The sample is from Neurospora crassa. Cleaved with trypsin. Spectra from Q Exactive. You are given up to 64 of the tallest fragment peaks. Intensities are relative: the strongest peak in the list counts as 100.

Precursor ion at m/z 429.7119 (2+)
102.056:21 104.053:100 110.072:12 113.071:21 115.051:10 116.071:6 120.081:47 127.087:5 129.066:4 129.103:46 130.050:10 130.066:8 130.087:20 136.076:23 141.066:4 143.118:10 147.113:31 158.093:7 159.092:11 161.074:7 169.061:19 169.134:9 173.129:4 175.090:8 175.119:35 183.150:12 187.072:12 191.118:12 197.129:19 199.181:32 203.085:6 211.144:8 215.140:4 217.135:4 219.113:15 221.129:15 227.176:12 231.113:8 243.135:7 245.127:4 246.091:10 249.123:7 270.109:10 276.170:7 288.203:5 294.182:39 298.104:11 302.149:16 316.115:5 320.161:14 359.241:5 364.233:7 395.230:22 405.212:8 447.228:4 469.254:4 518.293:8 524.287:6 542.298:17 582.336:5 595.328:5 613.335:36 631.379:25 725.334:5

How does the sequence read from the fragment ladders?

The precursor at m/z 429.7119 with charge 2+ has a neutral mass of 857.409 Da.

Beginning at water plus a proton (19.018), read the y ions from the C-terminus:
y1 147.113: +128.095 = K
y2 294.182: +147.069 = F
y3 395.230: +101.048 = T
y4 542.298: +147.068 = F
y5 613.335: +71.037 = A
Last y ion to MH+: 245.08 = a gap (could be M + N, in either order)

The b series goes from the N-terminus, and its starting value is a proton (1.007):
b(n) 115.051: +114.044 = possibly N, or G + G
b(n) 246.091: +131.040 = M

Sequence with mass gaps: [114.044 Da]MAFTFK.

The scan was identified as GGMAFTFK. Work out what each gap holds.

- GG: calculated 114.043, observed 114.044
Peptide mass: 857.411 Da (calculated).

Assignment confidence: very high
Fragment annotation:
- y1 +K, 147.113
- y2 +F, 294.182
- y3 +T, 395.230
- y4 +F, 542.298
- y5 +A, 613.335
- b2 +GG, 115.051
- b3 +M, 246.091
- y1-H2O, 129.103
- y1-NH3, 130.087
- y2-H2O, 276.170
- y4-H2O, 524.287
- y5-H2O, 595.328
- internal AFT-H2O, 302.149
- internal AFT, 320.161
- Imm-M, 104.053
- Imm-F, 120.081